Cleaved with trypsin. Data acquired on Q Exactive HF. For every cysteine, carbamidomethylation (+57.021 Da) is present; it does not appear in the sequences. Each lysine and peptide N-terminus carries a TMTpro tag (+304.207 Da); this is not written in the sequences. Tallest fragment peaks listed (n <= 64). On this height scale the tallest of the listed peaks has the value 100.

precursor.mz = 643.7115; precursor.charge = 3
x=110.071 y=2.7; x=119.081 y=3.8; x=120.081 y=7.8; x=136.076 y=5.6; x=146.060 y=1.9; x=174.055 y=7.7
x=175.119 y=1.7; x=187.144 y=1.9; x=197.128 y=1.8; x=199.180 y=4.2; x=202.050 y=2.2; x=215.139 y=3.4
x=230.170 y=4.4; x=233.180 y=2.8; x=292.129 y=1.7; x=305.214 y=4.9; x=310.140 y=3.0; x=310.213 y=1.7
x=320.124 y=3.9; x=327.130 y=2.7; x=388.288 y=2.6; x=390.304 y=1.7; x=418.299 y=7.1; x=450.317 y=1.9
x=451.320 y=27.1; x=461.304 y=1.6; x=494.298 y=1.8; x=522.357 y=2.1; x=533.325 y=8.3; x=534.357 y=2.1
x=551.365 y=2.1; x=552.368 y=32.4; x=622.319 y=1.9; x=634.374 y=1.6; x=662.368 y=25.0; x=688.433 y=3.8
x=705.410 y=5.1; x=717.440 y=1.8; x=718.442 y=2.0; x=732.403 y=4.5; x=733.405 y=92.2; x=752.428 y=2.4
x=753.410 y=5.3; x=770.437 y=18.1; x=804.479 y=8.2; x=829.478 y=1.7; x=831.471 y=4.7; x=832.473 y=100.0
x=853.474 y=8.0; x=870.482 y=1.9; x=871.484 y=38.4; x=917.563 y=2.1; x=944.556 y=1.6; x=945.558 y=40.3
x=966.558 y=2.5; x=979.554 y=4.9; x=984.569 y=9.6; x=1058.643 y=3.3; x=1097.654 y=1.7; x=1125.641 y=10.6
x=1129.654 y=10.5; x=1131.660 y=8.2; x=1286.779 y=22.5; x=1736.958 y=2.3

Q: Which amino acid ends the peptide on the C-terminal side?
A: The residue is lysine (K).

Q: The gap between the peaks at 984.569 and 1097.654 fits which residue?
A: Spacing 113.085 -> leucine or isoleucine (L/I), residue mass 113.084.

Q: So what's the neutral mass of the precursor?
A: Multiplying (m/z − 1.00728) by 3 gives a neutral mass of 1928.113 Da.

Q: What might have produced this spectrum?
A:
1. IDEAVLITW[Dioxidation]TK (0.90)

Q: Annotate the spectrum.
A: 832.473 b_5, 733.405 b_4, 945.558 b_6, 871.484 y_4, 552.368 y_2, 451.320 y_1, 662.368 b_3, 770.437 y_3, 984.569 y_5, 533.325 b_2, 804.479 a_5, 853.474 y_4-H2O, 418.299 b_1, 753.410 y_3-NH3, 705.410 a_4, 305.214 tag ion, 320.124 int. TW[Dioxidation], 215.139 int. IT, 1058.643 b_7, 966.558 y_5-H2O, 752.428 y_3-H2O, 917.563 a_6, 534.357 y_2-H2O, 187.144 int. IT-CO, 197.128 int. IT-H2O, 292.129 int. TW[Dioxidation]-CO, 1097.654 y_6, 390.304 a_1

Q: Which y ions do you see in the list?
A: y1, y2, y3, y4, y5 and y6.

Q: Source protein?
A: Hexokinase-1 (Hk1, P05708), residues 163 to 173.

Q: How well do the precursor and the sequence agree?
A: Theory gives m/z 643.7111; the error is then +0.6 ppm.